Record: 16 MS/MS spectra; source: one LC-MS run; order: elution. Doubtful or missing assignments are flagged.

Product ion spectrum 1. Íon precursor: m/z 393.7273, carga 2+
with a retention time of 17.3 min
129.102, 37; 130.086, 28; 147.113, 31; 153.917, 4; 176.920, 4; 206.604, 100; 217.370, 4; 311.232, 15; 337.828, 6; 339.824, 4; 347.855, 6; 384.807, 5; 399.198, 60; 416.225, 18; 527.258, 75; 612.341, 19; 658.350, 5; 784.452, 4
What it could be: no peptide assigned

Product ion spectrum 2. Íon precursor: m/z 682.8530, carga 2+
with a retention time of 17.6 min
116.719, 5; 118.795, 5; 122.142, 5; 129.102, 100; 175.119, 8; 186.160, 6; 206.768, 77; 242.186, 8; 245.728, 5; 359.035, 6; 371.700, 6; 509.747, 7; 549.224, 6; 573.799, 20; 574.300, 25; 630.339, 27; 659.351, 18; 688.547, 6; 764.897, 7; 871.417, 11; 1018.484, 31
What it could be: unknown

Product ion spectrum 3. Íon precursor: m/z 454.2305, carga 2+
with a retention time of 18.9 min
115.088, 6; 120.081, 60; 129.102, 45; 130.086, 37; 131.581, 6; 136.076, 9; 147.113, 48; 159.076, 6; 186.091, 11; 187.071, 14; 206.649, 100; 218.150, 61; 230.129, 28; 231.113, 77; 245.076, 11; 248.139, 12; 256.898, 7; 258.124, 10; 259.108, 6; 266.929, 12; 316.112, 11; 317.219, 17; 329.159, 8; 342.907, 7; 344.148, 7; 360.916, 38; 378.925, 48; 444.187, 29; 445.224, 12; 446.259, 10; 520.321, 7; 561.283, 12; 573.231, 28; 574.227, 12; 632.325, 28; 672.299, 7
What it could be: {"QFADEVAK": 0.98}
Error: +1.9 ppm | Protein match: Lysyl aminopeptidase (PF1861, Q8TZW4) | Species: Pyrococcus furiosus
What each peak is:
mz,ion
120.081,imm F
129.102,y1-H2O+
130.086,y1-NH3+
147.113,y1+
159.076,int(AD-CO)
187.071,int(AD)
218.150,y2+
245.076,int(DE)
248.139,a2+
258.124,b2-H2O+
259.108,b2-NH3+
316.112,int(ADE)
317.219,y3+
329.159,b3-H2O+
344.148,int(DEV)
444.187,b4-H2O+
445.224,precursor-H2O++
446.259,y4+
561.283,y5+
573.231,b5-H2O+
632.325,y6+
672.299,b6-H2O+

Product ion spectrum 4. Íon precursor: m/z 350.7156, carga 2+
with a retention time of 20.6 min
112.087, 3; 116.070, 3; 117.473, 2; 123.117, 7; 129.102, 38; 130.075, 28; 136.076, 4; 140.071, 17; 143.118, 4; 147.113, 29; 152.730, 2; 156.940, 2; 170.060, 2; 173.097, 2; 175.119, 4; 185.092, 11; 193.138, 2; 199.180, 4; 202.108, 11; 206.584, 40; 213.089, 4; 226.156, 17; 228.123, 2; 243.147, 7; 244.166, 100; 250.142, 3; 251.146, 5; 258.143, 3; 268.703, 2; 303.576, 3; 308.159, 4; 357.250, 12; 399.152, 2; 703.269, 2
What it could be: none found

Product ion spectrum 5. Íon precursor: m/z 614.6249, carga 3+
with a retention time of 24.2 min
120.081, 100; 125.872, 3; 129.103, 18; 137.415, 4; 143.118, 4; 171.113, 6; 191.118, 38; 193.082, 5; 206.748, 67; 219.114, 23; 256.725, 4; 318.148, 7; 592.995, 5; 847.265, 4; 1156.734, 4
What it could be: {"FAVAM(+15.99)LKEEGKENEGSS": 0.60}
What each peak is:
mz,ion
120.081,imm F
143.118,int(AV-CO)
171.113,int(AV)
191.118,a2+
193.082,y2+
219.114,b2+
318.148,int(VAM(+15.99))

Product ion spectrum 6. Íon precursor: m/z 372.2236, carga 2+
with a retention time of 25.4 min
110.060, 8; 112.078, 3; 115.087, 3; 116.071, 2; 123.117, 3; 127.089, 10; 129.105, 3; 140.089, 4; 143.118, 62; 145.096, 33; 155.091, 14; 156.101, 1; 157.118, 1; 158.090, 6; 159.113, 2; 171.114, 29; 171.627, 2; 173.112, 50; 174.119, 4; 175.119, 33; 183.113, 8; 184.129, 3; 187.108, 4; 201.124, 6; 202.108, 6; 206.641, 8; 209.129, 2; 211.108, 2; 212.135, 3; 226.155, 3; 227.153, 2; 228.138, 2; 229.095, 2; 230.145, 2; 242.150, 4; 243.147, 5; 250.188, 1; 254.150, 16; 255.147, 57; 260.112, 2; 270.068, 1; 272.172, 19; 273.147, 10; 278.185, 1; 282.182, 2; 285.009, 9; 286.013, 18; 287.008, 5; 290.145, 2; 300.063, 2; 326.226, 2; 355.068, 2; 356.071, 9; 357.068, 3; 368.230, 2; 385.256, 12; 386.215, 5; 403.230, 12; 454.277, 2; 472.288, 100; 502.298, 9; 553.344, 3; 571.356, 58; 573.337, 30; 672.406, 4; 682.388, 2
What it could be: {"GIAVLDR": 0.70}
What each peak is:
mz,ion
143.118,a2+
171.114,b2+
175.119,y1+
242.150,b3+
290.145,y2+
403.230,y3+
502.298,y4+
573.337,y5+

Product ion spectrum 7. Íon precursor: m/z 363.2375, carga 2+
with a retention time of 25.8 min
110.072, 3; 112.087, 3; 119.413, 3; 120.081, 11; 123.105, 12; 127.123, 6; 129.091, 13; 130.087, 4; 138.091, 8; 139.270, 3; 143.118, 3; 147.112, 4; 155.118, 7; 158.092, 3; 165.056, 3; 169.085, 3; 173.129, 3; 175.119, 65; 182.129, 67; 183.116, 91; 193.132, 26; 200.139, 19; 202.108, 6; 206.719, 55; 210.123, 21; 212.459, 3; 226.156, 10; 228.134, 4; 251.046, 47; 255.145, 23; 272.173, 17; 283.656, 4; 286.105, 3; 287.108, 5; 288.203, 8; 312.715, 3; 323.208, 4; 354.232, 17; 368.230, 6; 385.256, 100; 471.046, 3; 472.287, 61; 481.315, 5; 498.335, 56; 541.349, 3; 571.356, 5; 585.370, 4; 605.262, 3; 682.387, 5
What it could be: {"ALGVIPR": 0.55}
What each peak is:
mz,ion
112.087,imm R-NH3
158.092,y1-NH3+
175.119,y1+
255.145,y2-NH3+
272.173,y2+
323.208,b4-H2O+
354.232,precursor-H2O++
368.230,y3-NH3+
385.256,y3+
541.349,y5+

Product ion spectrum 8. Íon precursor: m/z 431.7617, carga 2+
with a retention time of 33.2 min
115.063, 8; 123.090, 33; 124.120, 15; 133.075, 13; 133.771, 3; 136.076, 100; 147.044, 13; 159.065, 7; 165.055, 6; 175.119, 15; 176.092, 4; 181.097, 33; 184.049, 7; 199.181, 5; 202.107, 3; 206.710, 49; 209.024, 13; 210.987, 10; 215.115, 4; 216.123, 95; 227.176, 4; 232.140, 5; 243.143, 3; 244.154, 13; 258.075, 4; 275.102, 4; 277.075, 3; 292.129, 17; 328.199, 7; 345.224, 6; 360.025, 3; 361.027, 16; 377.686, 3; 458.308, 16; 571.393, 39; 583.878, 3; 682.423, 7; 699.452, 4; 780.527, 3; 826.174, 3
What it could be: {"YQLLLGR": 0.98}
Error: +1.9 ppm
What each peak is:
mz,ion
136.076,imm Y
175.119,y1+
215.115,y2-NH3+
232.140,y2+
275.102,b2-NH3+
292.129,b2+
328.199,y3-NH3+
345.224,y3+
458.308,y4+
571.393,y5+
682.423,y6-NH3+
699.452,y6+

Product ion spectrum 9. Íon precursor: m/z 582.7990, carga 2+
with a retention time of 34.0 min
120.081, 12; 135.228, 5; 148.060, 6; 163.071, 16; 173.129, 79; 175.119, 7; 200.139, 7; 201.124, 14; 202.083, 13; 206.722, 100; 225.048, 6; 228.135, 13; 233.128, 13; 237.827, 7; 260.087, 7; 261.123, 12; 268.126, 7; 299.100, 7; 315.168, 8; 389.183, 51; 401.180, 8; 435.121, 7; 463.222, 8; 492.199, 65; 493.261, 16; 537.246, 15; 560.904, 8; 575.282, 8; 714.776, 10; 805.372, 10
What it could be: none found

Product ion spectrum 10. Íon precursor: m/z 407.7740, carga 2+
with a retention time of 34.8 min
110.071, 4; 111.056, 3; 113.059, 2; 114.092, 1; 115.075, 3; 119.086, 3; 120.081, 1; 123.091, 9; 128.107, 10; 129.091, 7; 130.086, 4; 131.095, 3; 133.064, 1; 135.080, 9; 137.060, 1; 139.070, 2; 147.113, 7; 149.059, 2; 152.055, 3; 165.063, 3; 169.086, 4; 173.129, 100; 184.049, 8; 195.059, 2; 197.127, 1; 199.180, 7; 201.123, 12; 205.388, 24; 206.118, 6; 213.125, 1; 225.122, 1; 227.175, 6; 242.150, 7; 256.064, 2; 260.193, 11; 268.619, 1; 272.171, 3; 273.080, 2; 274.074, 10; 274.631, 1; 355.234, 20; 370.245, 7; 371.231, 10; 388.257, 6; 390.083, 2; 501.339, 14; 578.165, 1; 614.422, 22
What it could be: {"SIILQLK": 0.85}
Error: +1.3 ppm | Protein match: UPF0273 protein PF1931 (PF1931, Q8TZQ5) | Species: Pyrococcus furiosus
What each peak is:
mz,ion
130.086,y1-NH3+
147.113,y1+
173.129,a2+
199.180,int(II-CO)
201.123,b2+
227.175,int(II)
242.150,int(LQ)
355.234,int(ILQ)
370.245,y3-H2O+
371.231,y3-NH3+
388.257,y3+
501.339,y4+
614.422,y5+

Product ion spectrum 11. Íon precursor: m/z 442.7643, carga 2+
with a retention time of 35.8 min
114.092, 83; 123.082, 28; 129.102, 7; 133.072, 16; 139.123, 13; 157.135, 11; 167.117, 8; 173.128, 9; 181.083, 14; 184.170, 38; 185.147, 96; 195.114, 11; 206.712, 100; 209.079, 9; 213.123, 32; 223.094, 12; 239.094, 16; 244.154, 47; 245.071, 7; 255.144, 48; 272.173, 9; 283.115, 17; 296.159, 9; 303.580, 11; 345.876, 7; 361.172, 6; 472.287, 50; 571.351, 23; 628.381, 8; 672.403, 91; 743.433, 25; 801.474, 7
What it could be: unassigned

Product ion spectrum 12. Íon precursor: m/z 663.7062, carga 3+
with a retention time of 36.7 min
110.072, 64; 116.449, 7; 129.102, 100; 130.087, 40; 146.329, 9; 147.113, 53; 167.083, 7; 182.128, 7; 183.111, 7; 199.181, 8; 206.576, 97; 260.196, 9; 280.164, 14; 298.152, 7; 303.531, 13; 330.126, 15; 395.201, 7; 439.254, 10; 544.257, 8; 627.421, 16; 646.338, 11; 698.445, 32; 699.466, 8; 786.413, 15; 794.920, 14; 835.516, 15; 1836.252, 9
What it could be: no peptide assigned

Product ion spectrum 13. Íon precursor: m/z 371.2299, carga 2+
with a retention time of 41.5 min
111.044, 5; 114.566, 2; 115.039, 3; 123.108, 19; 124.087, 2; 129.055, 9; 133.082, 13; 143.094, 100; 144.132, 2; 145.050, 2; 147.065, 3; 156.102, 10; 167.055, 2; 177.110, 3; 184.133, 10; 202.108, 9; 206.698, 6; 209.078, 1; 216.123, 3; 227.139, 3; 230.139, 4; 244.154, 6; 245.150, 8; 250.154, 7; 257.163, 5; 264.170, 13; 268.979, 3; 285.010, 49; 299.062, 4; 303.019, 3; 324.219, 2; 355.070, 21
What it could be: no confident match

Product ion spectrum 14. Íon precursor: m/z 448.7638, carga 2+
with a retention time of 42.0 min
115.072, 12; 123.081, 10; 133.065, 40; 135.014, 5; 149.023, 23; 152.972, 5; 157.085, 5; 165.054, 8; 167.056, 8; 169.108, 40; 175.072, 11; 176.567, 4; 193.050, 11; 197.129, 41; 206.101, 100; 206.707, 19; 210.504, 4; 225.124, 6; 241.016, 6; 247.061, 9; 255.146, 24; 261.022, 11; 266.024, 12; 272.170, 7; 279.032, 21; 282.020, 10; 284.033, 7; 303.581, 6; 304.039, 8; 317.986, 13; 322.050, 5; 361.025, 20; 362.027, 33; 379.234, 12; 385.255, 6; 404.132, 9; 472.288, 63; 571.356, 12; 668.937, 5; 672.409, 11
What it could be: unidentified

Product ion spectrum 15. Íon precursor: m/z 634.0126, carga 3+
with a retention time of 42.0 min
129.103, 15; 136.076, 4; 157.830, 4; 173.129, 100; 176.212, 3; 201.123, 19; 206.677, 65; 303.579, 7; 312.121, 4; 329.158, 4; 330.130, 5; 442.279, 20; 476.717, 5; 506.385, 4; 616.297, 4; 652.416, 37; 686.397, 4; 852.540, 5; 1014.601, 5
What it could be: {"SLEEALQDYAKPIPLGR": 0.90}
Error: +3.0 ppm | Protein match: Short-chain dehydrogenase (PFDSM3638_00685, A0A5C0XMJ9) | Species: Pyrococcus furiosus
What each peak is:
mz,ion
136.076,imm Y
173.129,a2+
201.123,b2+
312.121,int(EEA-H2O)
330.130,int(EEA)
442.279,y4+
616.297,b11-NH3++
652.416,y6+
1014.601,y9+

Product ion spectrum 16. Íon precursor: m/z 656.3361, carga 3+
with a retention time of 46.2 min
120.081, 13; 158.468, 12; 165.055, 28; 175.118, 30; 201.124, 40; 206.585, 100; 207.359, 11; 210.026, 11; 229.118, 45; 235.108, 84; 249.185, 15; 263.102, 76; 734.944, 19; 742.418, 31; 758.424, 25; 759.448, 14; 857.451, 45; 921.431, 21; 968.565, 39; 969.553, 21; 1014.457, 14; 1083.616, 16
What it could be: {"DFIQTGISAIDGM(+15.99)NTLVR": 0.60}
What each peak is:
mz,ion
120.081,imm F
175.118,y1+
235.108,a2+
263.102,b2+
742.418,y7-CH4SO+
857.451,y8-CH4SO+
921.431,y8+

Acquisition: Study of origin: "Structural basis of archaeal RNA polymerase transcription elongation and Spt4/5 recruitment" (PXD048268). The specimen is from Pyrococcus furiosus. His-tag pulldown on MagneHis beads from lysed cells, acetone precipitation, SDS-PAGE with 23 gel slices, in-gel trypsin digestion, C18 nanoLC, Q Exactive HF DDA Top30; Mascot-merged results per lane. Peptides were produced with trypsin as the protease. Mass spectrometer: Q Exactive HF.